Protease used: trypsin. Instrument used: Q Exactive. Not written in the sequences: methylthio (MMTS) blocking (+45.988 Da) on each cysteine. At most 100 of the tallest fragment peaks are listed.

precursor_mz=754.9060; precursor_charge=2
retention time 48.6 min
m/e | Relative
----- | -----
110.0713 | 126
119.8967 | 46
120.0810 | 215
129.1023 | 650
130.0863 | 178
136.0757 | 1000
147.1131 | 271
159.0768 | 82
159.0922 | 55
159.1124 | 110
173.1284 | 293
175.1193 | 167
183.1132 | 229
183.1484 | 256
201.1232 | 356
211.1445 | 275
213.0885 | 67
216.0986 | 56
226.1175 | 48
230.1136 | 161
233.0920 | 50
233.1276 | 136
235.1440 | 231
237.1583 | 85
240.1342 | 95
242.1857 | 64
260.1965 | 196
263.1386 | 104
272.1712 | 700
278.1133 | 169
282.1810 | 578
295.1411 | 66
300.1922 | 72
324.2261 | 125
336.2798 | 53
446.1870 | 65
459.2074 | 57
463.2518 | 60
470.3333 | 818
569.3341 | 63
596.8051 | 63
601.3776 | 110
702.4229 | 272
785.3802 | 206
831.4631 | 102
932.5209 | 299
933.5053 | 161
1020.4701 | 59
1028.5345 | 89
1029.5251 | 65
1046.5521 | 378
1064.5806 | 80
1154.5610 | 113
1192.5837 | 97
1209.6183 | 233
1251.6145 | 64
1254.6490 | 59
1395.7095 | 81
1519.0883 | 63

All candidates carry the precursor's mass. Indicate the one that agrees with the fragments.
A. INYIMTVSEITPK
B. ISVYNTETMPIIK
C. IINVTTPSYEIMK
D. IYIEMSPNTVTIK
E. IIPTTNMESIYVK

B fits best.

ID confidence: almost certain, 99%
Ions assigned: 129.1023 -> y(1)-H2O, 130.0863 -> y(1)-NH3, 136.0757 -> immonium Y, 147.1131 -> y(1), 173.1284 -> a(2), 183.1132 -> b(2)-H2O, 183.1484 -> internal PI-CO, 201.1232 -> b(2), 211.1445 -> internal PI, 216.0986 -> internal NT, 235.1440 -> internal VY-CO, 242.1857 -> y(2)-H2O, 260.1965 -> y(2), 263.1386 -> internal VY, 278.1133 -> internal YN, 282.1810 -> b(3)-H2O, 300.1922 -> b(3), 324.2261 -> internal PII, 446.1870 -> internal NTET, 463.2518 -> b(4), 470.3333 -> y(4), 596.8051 -> y(10)-NH3^2, 601.3776 -> y(5), 702.4229 -> y(6), 831.4631 -> y(7), 932.5209 -> y(8), 1028.5345 -> y(9)-H2O, 1029.5251 -> y(9)-NH3, 1046.5521 -> y(9), 1192.5837 -> y(10)-NH3, 1209.6183 -> y(10), 1395.7095 -> y(12)